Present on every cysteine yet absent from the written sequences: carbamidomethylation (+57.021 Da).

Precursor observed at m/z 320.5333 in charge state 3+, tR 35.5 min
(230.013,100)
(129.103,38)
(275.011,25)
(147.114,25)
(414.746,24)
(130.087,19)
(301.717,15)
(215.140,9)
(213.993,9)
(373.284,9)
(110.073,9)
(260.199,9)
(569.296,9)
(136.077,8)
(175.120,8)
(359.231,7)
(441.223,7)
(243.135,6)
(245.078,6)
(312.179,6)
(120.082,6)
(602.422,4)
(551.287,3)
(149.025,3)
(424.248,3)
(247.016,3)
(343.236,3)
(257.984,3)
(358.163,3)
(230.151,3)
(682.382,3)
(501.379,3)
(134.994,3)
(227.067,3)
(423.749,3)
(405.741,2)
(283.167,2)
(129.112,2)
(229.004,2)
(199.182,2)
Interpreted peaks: {"y1-H2O": 129.103, "y1-NH3": 130.087, "y1": 147.114, "a2": 215.140, "b2": 243.135, "y2": 260.199, "y5++": 301.717, "internal TKL": 343.236, "b3": 358.163, "y6++": 359.231, "y3": 373.284, "y7-H2O++": 414.746, "y7++": 423.749, "y4": 501.379, "b5-H2O": 569.296, "y5": 602.422, "b6-H2O": 682.382}
Likeliest peptide: LEDTKLIK (very high)
PTMs: none | Theoretical neutral mass: 958.5699 Da | Precursor mass error: +8.5 ppm | Explained intensity: 46% | Source protein: T-complex protein 1 subunit epsilon (CCT5, P48643) | Protein positions: 219-226 | Measured neutral mass: 958.578 Da | Order not fixed by the main ion series: none

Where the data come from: The sample derives from Homo sapiens. Protease for the digest: trypsin. The data were collected using HCD fragmentation.